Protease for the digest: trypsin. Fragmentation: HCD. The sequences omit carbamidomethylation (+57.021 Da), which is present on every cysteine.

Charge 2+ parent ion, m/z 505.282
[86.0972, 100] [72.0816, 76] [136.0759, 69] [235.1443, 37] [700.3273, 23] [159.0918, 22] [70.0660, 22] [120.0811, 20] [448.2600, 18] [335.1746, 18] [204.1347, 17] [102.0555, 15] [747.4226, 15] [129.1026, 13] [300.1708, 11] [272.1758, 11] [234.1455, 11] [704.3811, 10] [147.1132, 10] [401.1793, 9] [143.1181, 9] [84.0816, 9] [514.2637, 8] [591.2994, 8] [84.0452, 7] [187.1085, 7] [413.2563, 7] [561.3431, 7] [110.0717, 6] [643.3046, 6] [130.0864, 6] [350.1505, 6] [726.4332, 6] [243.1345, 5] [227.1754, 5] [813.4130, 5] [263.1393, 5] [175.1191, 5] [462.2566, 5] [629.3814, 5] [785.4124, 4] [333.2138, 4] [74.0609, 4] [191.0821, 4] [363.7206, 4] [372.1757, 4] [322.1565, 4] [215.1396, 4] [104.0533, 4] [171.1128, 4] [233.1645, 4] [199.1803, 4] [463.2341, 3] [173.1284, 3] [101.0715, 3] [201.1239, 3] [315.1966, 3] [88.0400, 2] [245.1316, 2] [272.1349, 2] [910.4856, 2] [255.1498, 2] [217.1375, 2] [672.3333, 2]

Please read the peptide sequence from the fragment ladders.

A neutral mass of 1008.549 Da follows from the precursor at m/z 505.282 with charge 2+.

The y ladder begins at 19.018 (water plus a proton) and is read from the C-terminus:
y1 147.1132: +128.0954 = K
y2 204.1347: +57.0215 = G
y3 335.1746: +131.0399 = M
y4 448.2600: +113.0854 = L/I
y5 561.3431: +113.0831 = L/I
y6 747.4226: +186.0795 = W
y7 910.4856: +163.0630 = Y
Difference between MH+ and the last y ion: 99.07 = V

Assigned peptide VYWILMGK, theoretical mass 1008.547 Da. The steps do not tell L from I, so the letters chosen there are not shown by the ladders.

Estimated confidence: 0.99
Assigned peaks: immonium V at 72.08; immonium K-NH3 at 84.08; immonium L/I at 86.10; immonium M at 104.05; y1-H2O at 129.10; y1-NH3 at 130.09; immonium Y at 136.08; y1 at 147.11; immonium W at 159.09; y2-NH3 at 187.11; internal IL-CO at 199.18; y2 at 204.13; internal IL at 227.18; a2 at 235.14; b2-H2O at 245.13; b2 at 263.14; internal WI-CO at 272.18; internal WI at 300.17; internal YW-CO at 322.16; y3 at 335.17; internal YW at 350.15; internal WIL at 413.26; y4 at 448.26; internal YWI at 463.23; y5 at 561.34; y6 at 747.42; y7 at 910.49